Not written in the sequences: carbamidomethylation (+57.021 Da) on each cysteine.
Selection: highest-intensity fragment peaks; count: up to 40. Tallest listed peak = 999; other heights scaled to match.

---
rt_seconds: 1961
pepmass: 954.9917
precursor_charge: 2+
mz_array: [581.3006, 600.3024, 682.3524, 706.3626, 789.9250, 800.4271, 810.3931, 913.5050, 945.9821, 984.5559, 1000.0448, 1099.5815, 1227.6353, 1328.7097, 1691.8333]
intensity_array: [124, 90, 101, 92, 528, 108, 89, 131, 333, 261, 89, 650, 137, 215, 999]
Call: GASDLRVTLADQTTFDAK
P(correct): 0.99
Not ruled out: none
Elemental formula: C81H133N23O30; Calculated mass: 1907.9589 Da; Backbone bonds with an ion: 9 of 17; Residues the ladder does not order: G1-D4, L5-R6, V7-T8, T14-D16, A17-K18
Matched peaks: 581.30 (y5), 682.35 (y6 +T), 810.39 (y7 +Q), 789.93 (y14^2), 600.30 (b6), 800.43 (b8 +VT), 913.51 (b9 +L), 984.56 (b10 +A), 1099.58 (b11 +D), 1227.64 (b12 +Q), 1691.83 (b16), 706.36 (b14-18^2), 945.98 (precursor-18^2)

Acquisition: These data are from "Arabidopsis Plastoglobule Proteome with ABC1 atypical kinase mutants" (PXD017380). Sample organism: Arabidopsis thaliana. The sample: strain: Col-0; time: 2.5 weeks growth; medium: soil, 16 hour photoperiod. Protein cleavage by trypsin. Source instrument: Q Exactive.